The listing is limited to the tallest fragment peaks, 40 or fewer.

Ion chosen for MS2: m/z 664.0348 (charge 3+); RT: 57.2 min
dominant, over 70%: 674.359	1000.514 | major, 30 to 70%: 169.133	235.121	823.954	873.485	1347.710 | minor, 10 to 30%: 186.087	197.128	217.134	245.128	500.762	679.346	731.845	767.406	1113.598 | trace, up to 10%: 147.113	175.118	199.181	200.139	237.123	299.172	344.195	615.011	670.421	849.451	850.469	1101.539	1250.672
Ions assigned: internal-PV-CO (169.133); y(1) (175.118); internal-PV (197.128); a(2) (217.134); internal-PH (235.121); b(2) (245.128); b(3) (344.195); y(8) 2+ (500.762); y(16) 3+ (615.011); y(11) 2+ (674.359); y(13) 2+ (767.406); y(14) 2+ (823.954); y(15) 2+ (873.485); y(8) (1000.514); y(9) (1113.598); y(11) (1347.710)
Best match: FPVISVPHLPEK(+114.04)QATGR (confident)
Bonds covered: 8 of 16
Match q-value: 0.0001
Protein's organism: Mus musculus

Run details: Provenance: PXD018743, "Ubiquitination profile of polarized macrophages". The sample was prepared from Mus musculus. Recorded for this sample: material: macrophages; treatment: vehicle (PBS); extract: K-ε-GG ubiquitin remnant peptide enrichment. Digested with trypsin. Fragmentation: HCD; instrument: Q Exactive.